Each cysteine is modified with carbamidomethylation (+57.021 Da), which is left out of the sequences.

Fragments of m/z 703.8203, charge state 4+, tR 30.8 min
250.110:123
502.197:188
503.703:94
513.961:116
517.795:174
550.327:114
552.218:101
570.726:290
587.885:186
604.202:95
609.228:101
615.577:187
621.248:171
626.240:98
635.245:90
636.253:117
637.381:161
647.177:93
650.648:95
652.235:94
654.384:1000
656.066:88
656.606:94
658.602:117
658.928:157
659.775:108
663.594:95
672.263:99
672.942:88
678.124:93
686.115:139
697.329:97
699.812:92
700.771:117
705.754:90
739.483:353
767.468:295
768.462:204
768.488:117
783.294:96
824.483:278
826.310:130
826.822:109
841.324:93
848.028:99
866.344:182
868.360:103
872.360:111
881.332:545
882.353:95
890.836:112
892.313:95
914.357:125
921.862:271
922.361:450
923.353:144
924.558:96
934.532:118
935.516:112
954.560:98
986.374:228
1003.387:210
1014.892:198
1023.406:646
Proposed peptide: IRPISSIGQ[Ammonia-loss]VQSYMEHHCNNSTDR - 0.20; else IRPISSIGQVQ[Ammonia-loss]SYMEHHCNNSTDR - 0.15; else something unlisted - 0.65
Measured neutral mass: 2811.252 Da
Peak labels (top candidate): 654.384 -> b6, 1023.406 -> y17++, 881.332 -> y14-NH3++, 767.468 -> b7, 570.726 -> y9++, 824.483 -> b8, 986.374 -> y8-NH3, 1003.387 -> y8, 1014.892 -> y17-NH3++, 502.197 -> y8++, 517.795 -> b10++, 700.771 -> y11++, 550.327 -> b5-NH3, 935.516 -> b9, 626.240 -> y10-H2O++, 663.594 -> y16+++, 635.245 -> y10++

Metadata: The digesting enzyme was trypsin. Which instrument? timsTOF Pro.